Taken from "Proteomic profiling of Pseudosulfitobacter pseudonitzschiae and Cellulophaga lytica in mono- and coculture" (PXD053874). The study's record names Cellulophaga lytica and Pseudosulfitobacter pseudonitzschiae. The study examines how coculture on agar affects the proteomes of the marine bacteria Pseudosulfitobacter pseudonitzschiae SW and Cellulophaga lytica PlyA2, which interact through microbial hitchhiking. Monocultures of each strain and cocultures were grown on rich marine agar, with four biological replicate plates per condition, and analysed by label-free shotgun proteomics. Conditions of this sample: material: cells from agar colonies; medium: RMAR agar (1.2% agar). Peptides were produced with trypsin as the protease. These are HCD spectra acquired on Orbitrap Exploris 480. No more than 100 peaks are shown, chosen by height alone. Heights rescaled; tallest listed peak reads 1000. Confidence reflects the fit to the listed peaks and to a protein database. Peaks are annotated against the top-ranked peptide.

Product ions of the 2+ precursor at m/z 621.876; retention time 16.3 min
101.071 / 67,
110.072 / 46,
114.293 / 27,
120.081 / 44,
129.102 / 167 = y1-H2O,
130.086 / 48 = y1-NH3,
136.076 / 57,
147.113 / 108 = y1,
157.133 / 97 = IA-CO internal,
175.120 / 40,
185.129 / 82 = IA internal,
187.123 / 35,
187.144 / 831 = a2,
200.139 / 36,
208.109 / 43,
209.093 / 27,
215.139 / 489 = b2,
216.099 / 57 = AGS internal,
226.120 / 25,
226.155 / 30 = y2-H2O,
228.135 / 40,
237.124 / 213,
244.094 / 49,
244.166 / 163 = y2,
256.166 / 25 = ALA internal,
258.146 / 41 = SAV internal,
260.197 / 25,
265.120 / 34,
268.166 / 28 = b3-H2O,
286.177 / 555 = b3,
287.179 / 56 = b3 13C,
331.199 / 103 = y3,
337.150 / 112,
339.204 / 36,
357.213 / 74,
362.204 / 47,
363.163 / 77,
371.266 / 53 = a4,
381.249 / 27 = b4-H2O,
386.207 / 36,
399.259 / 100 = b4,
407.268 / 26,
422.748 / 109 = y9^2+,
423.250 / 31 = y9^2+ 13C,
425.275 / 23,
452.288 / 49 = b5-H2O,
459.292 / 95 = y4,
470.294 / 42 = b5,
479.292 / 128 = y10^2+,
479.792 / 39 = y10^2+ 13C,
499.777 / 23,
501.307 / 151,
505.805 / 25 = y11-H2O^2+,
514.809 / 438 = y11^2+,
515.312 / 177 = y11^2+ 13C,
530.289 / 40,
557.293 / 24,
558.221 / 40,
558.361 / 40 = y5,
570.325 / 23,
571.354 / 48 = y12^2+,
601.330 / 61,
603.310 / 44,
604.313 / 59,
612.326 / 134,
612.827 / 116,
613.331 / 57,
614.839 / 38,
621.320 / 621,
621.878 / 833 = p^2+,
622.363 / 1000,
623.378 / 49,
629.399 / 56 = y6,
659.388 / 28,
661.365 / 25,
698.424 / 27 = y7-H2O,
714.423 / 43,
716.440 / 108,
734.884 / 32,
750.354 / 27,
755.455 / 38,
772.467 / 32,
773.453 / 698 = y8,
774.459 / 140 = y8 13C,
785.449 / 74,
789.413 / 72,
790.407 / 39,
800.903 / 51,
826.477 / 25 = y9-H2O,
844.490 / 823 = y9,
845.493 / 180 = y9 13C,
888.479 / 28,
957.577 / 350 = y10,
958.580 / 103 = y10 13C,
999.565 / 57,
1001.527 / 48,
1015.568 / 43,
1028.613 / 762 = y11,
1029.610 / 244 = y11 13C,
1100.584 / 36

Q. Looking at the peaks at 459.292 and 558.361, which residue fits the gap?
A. Gap 99.069: valine (V), residue mass 99.068.

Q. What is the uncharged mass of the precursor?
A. It is 1241.737 Da, since (m/z − 1.00728) × 2 gives that value.

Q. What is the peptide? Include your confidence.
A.
1. TIALAGSAVKSPK	99%